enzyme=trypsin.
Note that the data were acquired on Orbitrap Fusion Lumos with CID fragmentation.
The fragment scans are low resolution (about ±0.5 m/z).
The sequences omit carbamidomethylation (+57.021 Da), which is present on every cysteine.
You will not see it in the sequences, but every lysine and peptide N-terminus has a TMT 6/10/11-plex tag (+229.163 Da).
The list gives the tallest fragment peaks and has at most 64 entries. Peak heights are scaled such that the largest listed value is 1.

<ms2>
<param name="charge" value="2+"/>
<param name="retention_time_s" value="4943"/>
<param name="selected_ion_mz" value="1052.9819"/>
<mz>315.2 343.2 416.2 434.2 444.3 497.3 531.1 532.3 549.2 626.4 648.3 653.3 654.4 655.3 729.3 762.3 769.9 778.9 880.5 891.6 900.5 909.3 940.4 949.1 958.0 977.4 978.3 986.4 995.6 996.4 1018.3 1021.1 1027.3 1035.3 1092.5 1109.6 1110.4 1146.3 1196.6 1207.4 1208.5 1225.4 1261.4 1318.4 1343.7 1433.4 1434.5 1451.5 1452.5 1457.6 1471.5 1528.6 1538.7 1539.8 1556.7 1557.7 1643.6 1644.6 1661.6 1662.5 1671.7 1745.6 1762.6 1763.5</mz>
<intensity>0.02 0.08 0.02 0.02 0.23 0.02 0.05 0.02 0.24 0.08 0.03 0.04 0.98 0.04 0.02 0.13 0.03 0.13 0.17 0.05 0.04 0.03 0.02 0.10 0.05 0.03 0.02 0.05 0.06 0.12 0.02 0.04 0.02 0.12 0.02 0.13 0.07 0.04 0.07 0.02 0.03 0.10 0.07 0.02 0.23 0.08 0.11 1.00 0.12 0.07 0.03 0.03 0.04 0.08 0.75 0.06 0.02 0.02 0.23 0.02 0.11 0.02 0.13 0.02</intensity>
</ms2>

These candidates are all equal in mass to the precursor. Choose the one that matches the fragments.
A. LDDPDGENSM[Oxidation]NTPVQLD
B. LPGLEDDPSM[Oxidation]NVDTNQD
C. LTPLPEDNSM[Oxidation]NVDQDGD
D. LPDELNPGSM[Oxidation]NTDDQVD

Answer: C
Count the b and y ions that match: 3 for A, 3 for B, 21 for C and 2 for D.

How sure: almost certain, 99%
Labelled peaks: 315.2 = a1+, 343.2 = b1+, 434.2 = y4+, 444.3 = b2+, 531.1 = y5-H2O+, 549.2 = y5+, 626.4 = a4+, 648.3 = y6+, 654.4 = b4+, 655.3 = b4+ M+1, 762.3 = y7+, 880.5 = b6+, 909.3 = y8+, 977.4 = b7-H2O+, 995.6 = b7+, 996.4 = y9+, 1109.6 = b8+, 1196.6 = b9+, 1207.4 = y11-H2O+, 1208.5 = y11-NH3+, 1225.4 = y11+, 1343.7 = b10+, 1433.4 = y13-H2O+, 1434.5 = y13-NH3+, 1451.5 = y13+, 1452.5 = y13+ M+1, 1457.6 = b11+, 1538.7 = b12-H2O+, 1539.8 = b12-NH3+, 1556.7 = b12+, 1557.7 = b12+ M+1, 1643.6 = y15-H2O+, 1661.6 = y15+, 1662.5 = y15+ M+1, 1671.7 = b13+, 1745.6 = y16-NH3+, 1762.6 = y16+, 1763.5 = y16+ M+1